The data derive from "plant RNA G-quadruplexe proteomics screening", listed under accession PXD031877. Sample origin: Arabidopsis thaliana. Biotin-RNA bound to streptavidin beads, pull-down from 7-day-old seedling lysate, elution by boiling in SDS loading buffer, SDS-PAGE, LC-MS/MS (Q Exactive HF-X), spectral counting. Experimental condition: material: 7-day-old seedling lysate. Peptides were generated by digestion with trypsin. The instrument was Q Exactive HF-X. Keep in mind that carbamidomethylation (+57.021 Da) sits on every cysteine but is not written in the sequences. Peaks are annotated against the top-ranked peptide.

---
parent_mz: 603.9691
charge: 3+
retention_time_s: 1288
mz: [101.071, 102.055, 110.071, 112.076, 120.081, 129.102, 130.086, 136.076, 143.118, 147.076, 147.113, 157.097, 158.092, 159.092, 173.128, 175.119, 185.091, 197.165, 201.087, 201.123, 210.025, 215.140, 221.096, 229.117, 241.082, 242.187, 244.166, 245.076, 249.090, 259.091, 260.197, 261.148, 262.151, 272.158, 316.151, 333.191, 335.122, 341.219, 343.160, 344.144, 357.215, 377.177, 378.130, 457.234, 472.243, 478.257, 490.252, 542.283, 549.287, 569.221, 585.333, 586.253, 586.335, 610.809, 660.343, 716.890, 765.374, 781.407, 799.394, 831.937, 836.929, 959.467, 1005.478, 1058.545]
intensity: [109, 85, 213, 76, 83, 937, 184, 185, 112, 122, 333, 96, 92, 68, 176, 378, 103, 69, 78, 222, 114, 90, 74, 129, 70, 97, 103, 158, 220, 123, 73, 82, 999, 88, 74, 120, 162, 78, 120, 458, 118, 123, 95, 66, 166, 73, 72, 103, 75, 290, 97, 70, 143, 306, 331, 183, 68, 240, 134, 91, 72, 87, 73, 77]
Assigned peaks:
175.119  y1 +R
262.151  y2 +S
377.177  y3 +D
799.394  y7
542.283  y9++ +QR
610.809  y10++ +H
660.343  y11++ +V
716.890  y12++ +I
478.257  y12+++
781.407  y13++ +E
831.937  y14++ +T
249.090  b2 +M(+15.99)T
378.130  b3 +E
158.092  y1-NH3
343.160  y6-NH3++
185.091  b2-CH4SO
221.096  a2
344.144  int. IDD
101.071  imm. Q
102.055  imm. E
110.071  imm. H
Peptide: M(+15.99)TEIVHQRPPIDDSR, almost certain
Mods: oxidation on M1
Chemical formula: C75H124N24O26S
Precursor mass error: +0.8 ppm
Explained intensity: 44%